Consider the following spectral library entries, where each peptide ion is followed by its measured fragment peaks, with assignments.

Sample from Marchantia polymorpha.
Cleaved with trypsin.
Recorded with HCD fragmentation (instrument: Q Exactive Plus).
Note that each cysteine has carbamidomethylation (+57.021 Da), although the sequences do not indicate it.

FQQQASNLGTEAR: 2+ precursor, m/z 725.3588
101.071 16 imm. Q
116.281 4
120.081 100 imm. F
129.066 6
129.102 5
136.075 3
140.950 3
143.117 4 int LG-CO
146.092 5
165.102 46
171.113 13 int LG
175.119 14 y1
183.315 3
235.107 4
239.113 6
240.097 19
242.081 5
246.156 21 y2
257.124 21 int QQ
259.106 20 b2-NH3
263.102 8
276.134 68 b2
289.156 3
300.155 10
311.135 10
328.162 5 int QQA
348.085 3
368.155 8
375.198 8 y3
387.166 7 b3-NH3
404.193 17 b3
421.221 4
426.166 7
476.245 8 y4
532.250 5 b4
533.267 43 y5
570.275 6
578.789 27 y11-H2O^2+
579.783 5
585.273 3 b5-H2O
603.287 7 b5
625.296 4
627.260 3
634.300 4
642.817 13 y12-H2O^2+
646.352 21 y6
682.875 4
699.318 5
707.839 6
716.836 5
760.397 21 y7
841.044 3
847.425 61 y8
918.462 62 y9
1010.528 4
1029.482 9
1046.517 48 y10
1066.973 4
1139.527 3
1156.563 5 y11-H2O
1157.568 19
1158.544 6
1174.578 64 y11
1285.592 7
Confidence: high

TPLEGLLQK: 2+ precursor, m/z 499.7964
101.071 15 imm. Q
102.055 19 imm. E
120.081 56
129.066 30
129.102 51 y1-H2O
130.086 25 y1-NH3
136.075 32
143.118 7
147.076 10
147.113 46 y1
153.102 8
155.081 9
157.133 8
171.112 51 a2
173.128 7
175.118 13
183.149 38
191.118 8
195.078 8
199.107 39 b2
199.180 13
201.123 12
211.143 27
212.103 11
215.139 11
219.113 8
226.119 8
231.113 7
240.098 40
240.134 7
242.149 11
244.129 8
257.161 11 y2-H2O
258.107 11
258.144 15 y2-NH3
262.139 27
267.241 7
272.171 20
275.171 17 y2
294.180 9 b3-H2O
300.155 9 int LEG
308.159 8
312.191 14 b3
325.187 15
353.179 21
373.206 23
388.254 15 y3
389.183 10
409.209 28
413.238 10 a4
441.232 10 b4
449.273 100 y8^2+
494.262 8
502.259 7
525.304 18
556.275 35
558.361 38 y5
611.336 11 b6
627.308 30
687.402 64 y6
740.394 19
800.484 69 y7
874.465 11
897.535 12 y8
Confidence: high

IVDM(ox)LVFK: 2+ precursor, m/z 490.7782
102.055 3
120.081 12 imm. F
127.086 52
129.102 16 y1-H2O
130.065 6
130.086 10 y1-NH3
132.081 12
136.075 8
145.097 3
147.113 21 y1
159.078 3
159.091 15
170.060 5
175.118 5
185.164 100 a2
187.071 4
187.086 19
187.143 3
197.128 3
199.181 2
201.123 5
213.139 3
213.159 22 b2
215.138 4
219.149 2
246.180 9
258.159 27
263.070 17
263.096 3
285.087 3
286.155 10
294.180 27 y2
302.097 17
312.154 9
334.139 4
348.158 2
362.133 8
376.153 26 int DM(ox)L
393.248 19 y3
411.225 5 b4-CH4SO
421.171 6
432.201 10
447.225 6 a4
449.164 17
471.148 2
475.219 18 b4
506.333 6 y4
508.273 4
548.237 6
558.286 3
574.286 6
579.314 11
589.370 6 y5-CH4SO
603.307 3
635.241 3
653.369 11 y5
674.347 3
694.339 45
704.396 43 y6-CH4SO
768.396 61 y6
798.397 2
803.462 24 y7-CH4SO
867.462 30 y7
880.419 25
Confidence: high